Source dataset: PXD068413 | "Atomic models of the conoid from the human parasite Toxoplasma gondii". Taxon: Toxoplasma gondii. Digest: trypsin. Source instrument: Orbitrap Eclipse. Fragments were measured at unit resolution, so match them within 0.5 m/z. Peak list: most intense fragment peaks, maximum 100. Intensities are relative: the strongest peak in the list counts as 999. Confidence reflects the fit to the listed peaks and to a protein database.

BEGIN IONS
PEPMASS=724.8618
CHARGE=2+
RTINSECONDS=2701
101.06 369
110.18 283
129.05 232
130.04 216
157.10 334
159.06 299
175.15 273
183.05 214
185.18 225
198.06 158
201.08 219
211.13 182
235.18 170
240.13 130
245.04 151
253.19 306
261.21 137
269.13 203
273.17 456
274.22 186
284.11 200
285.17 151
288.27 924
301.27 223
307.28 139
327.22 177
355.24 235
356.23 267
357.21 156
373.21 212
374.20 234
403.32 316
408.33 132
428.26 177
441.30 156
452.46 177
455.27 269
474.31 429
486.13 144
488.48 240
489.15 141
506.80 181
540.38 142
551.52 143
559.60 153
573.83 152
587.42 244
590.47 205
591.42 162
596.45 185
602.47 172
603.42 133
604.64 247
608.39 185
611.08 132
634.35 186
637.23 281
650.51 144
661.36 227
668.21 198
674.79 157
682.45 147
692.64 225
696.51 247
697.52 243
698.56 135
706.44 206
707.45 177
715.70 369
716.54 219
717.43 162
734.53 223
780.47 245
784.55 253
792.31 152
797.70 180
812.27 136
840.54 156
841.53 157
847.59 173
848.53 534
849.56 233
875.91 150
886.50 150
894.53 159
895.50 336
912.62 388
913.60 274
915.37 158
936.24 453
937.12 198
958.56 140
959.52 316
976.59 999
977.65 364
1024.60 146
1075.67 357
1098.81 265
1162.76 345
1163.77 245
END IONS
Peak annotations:
y1 +R	175.15
y2 +L	288.27
y3 +D	403.32
y4 +A	474.31
y5 +L	587.42
y6 +M(+15.99)	734.53
y7 +N	848.53
y8 +Q	976.59
y9 +V	1075.67
y10 +S	1162.76
b2 +AS	159.06
b4 +QS	374.20
y8-NH3	959.52
b3-H2O	269.13
b4-H2O	356.23
b5-H2O	455.27
b9-NH3 or y8-H2O	958.56
parent-H2O^2	715.70
y7 13C	849.56
y8 13C	977.65
y10 13C	1163.77
Top hit: ASQSVQNM(+15.99)LADLR
Estimated probability: 99%
Modified residues: oxidation on M8; Mass error: +0.1 ppm; Matched intensity: 32%; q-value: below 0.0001; Organism: Toxoplasma gondii; Precursor neutral mass: 1447.709 Da